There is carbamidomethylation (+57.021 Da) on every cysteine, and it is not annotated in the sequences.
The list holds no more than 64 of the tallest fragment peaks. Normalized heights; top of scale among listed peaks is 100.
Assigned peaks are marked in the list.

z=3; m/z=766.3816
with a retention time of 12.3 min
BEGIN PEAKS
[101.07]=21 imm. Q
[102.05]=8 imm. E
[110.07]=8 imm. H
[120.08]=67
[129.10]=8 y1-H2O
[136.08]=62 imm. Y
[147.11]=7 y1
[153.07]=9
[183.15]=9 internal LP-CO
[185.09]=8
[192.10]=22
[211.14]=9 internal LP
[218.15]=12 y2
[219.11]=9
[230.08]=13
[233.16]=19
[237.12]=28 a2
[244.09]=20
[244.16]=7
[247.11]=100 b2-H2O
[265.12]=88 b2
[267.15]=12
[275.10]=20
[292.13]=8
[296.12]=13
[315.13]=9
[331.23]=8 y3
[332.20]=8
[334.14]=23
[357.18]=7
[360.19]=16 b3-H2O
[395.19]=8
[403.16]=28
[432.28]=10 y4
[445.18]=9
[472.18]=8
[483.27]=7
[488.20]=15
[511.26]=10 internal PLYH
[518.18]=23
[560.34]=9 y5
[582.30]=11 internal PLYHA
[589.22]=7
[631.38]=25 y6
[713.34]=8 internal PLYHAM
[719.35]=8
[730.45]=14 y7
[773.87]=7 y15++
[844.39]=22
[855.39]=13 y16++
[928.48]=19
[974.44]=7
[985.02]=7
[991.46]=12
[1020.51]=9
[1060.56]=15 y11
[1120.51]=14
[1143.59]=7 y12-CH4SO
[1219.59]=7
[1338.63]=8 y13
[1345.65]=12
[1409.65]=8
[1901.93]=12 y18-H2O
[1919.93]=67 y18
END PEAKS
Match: YTLPLYHAMM[Oxidation]GGSEVAQTLAK (prob. 60%); YTLPLYHAM[Oxidation]MGGSEVAQTLAK (prob. 35%)
Localization is not certain.
Measured neutral mass: 2296.123 Da

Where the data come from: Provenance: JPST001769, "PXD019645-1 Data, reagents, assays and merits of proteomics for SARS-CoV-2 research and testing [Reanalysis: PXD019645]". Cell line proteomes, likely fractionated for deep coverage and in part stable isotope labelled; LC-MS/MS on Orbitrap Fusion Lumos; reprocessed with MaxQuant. The digest was prepared with trypsin. Recorded on Orbitrap Fusion Lumos.